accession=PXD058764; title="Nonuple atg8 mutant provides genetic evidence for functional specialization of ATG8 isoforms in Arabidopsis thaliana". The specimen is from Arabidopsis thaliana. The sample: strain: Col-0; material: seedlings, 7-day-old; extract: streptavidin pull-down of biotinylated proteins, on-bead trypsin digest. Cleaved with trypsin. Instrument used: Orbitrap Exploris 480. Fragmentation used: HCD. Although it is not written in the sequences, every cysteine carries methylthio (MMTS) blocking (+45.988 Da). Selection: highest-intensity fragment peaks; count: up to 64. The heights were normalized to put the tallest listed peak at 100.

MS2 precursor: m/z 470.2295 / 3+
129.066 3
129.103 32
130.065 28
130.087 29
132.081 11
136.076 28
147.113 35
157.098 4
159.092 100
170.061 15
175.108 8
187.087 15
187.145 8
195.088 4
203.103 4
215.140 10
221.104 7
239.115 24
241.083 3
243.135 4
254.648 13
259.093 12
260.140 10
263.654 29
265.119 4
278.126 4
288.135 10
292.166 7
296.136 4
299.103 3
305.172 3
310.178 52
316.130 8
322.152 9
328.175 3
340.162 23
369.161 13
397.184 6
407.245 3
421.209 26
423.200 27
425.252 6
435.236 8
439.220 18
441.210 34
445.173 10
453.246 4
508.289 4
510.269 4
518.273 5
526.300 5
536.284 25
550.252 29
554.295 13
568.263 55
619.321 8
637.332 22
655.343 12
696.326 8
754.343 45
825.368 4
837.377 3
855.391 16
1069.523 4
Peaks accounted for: y1 = 147.113, y2 = 310.178, y3 = 439.220, y4 = 568.263, y5 = 754.343, y6 = 855.391, y8 = 1069.523, b2 = 203.103, b3 = 340.162, b4 = 441.210, b5 = 554.295, b6 = 655.343, b6^2 = 328.175, b9^2 = 550.252, y1-H2O = 129.103, y1-NH3 = 130.087, y2-H2O = 292.166, y3-H2O = 421.209, y5-NH3^2 = 369.161, y6-H2O = 837.377, b3-H2O = 322.152, b4-H2O = 423.200, b5-H2O = 536.284, b6-H2O = 637.332, a2 = 175.108, a5 = 526.300, internal-TI-CO = 187.145, internal-TI = 215.140, internal-TH-H2O = 221.104, internal-TH = 239.115, internal-EE-H2O = 241.083, internal-EE = 259.093, internal-TW-CO = 260.140, internal-TW = 288.135, internal-WE = 316.130, internal-WEE = 445.173, internal-THTI = 453.246, imm Y = 136.076, imm W = 159.092
Top hit: TTHTITWEEYK
Match probability: 70%
Other possibilities: TTHTLTWEEYK 30%